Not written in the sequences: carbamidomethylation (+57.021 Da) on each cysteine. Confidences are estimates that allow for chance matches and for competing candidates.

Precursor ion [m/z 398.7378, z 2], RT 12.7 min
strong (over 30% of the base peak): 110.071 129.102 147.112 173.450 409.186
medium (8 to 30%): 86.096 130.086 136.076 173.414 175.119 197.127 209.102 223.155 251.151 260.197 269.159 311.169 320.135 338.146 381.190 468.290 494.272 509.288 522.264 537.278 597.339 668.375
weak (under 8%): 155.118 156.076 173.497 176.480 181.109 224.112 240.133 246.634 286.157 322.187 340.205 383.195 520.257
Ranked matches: {"KAEAHIK": "high, 99%"}
Monoisotopic mass: 795.4603 Da; Backbone bonds with an ion: 5 of 6; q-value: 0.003; From protein: Glyceraldehyde-3-phosphate dehydrogenase (gap, D5RAR0); Protein positions: 105-111; Peptide ends: one end was not made by the enzyme
Explained peaks:
86.096: immonium L/I
110.071: immonium H
129.102: y1-H2O
130.086: y1-NH3
147.112: y1
260.197: y2
311.169: b3-H2O
320.135: int. EAH-H2O
322.187: int. AHI
338.146: int. EAH
383.195: b4-NH3
409.186: int. AEAH
468.290: y4
520.257: b5-NH3
537.278: b5
597.339: y5
668.375: y6

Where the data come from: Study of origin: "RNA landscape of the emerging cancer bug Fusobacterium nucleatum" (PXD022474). The sample was taken from Fusobacterium nucleatum subsp. nucleatum ATCC 23726. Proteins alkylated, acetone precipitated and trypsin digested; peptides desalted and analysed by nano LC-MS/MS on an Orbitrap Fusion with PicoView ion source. The sample: strain: ATCC 23726. Protease for the digest: trypsin. Spectra were acquired by HCD fragmentation; the instrument was Orbitrap Fusion.